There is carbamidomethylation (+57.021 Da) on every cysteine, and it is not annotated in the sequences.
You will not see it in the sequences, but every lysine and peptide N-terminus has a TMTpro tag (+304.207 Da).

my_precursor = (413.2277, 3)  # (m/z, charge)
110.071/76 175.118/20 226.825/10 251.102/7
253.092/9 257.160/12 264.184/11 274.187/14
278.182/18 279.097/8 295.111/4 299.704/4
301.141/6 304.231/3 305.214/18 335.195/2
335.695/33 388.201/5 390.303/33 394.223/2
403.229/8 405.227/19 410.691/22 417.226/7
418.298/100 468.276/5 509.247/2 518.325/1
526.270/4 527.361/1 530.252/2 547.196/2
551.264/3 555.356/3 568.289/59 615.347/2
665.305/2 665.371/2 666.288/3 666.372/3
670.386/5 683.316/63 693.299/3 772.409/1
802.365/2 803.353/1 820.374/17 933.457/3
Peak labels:
175.12,y(1) +R
274.19,y(2) +V
405.23,y(3) +M
568.29,y(4) +Y
683.32,y(5) +D
820.37,y(6) +H
410.69,y(6)(2+)
418.30,b(1) +L
555.36,b(2) +H
278.18,b(2)(2+)
670.39,b(3) +D
335.70,b(3)(2+)
417.23,b(4)(2+) +Y
257.16,y(2)-NH3
388.20,y(3)-NH3
551.26,y(4)-NH3
665.31,y(5)-H2O
666.29,y(5)-NH3
802.37,y(6)-H2O
803.35,y(6)-NH3
390.30,a(1)
527.36,a(2)
251.10,internal DY-CO
253.09,internal HD
279.10,internal DY
295.11,internal YM
547.20,internal HDYM
110.07,imm H
305.21,intact tag
Match: LHDYMVR
Match confidence: secure
Modifications: only the fixed ones
Chemical formula: C49[13C]7H89N13[15N]2O14S
Intensity explained: 88%
Protein match: Uncharacterized protein (Bd0794, Q6MPQ3)
Protein's organism: Bdellovibrio bacteriovorus
Measured neutral mass: 1236.661 Da

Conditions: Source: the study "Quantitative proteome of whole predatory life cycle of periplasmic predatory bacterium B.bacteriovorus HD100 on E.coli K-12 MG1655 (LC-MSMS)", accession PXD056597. Species of origin: Bdellovibrio bacteriovorus HD100. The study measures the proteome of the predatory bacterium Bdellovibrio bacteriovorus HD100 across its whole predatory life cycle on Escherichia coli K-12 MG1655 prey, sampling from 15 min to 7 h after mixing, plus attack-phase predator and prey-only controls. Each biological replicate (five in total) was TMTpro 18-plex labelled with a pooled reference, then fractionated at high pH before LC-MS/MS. Enzymatic digestion was performed using trypsin. Measured on Orbitrap Fusion Lumos.